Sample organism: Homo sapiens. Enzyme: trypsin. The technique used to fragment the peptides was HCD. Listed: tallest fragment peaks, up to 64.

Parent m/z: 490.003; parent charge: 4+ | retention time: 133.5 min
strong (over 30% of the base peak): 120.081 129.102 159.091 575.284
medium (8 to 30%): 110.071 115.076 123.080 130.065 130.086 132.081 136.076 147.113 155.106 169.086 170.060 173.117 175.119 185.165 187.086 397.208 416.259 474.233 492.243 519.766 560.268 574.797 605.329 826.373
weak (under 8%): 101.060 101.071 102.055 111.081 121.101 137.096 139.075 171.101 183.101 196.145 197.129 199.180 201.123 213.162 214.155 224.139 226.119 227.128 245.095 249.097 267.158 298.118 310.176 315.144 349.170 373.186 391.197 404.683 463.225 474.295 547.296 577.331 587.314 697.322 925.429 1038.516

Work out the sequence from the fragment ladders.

Charge 4+ and m/z 490.003 put the neutral mass of the precursor at 1955.983 Da.

Starting from water plus a proton (19.018), the y series reads from the C-terminus:
y1 147.113: +128.095 = K
y2 310.176: +163.063 = Y
y3 397.208: +87.032 = S
y4 560.268: +163.060 = Y
y5 697.322: +137.054 = H
y6 826.373: +129.051 = E
y7 925.429: +99.056 = V
y8 1038.516: +113.087 = L/I
Subtracting the last y ion from MH+: 918.47 = an unassigned stretch

In the b series, reading runs from the N-terminus and begins at a proton (1.007):
b(n) 391.197: +390.190 = an unassigned stretch
b(n) 492.243: +101.046 = T
b(n) 605.329: +113.086 = L/I

Across the two ladders, b 605.329 to the complement of y 1038.516: 314.15 = a mass that would fit Q + W

Putting the steps together: (390.190 Da)TL(314.15 Da)LVEHYSYK. This is not a full sequence. L is written for L/I.

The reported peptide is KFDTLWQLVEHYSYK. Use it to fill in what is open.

Gap 390.190 -> KFD (390.190)
Gap 314.15 -> WQ (314.138)
Peptide mass: 1955.978 Da (calculated).

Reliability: 99%
Peaks accounted for: [(147.11, "y1"), (310.18, "y2"), (397.21, "y3"), (560.27, "y4"), (697.32, "y5"), (349.17, "y5++"), (826.37, "y6"), (925.43, "y7"), (463.23, "y7++"), (1038.52, "y8"), (519.77, "y8++"), (391.20, "b3"), (492.24, "b4"), (605.33, "b5"), (129.10, "y1-H2O"), (130.09, "y1-NH3"), (404.68, "y6-H2O++"), (574.80, "y9-H2O++"), (575.28, "y9-NH3++"), (373.19, "b3-H2O"), (474.23, "b4-H2O"), (587.31, "b5-H2O"), (577.33, "a5"), (185.17, "internal-LV-CO"), (213.16, "internal-LV"), (315.14, "internal-WQ"), (101.07, "Q immonium"), (102.06, "E immonium"), (110.07, "H immonium"), (120.08, "F immonium"), (136.08, "Y immonium"), (159.09, "W immonium")]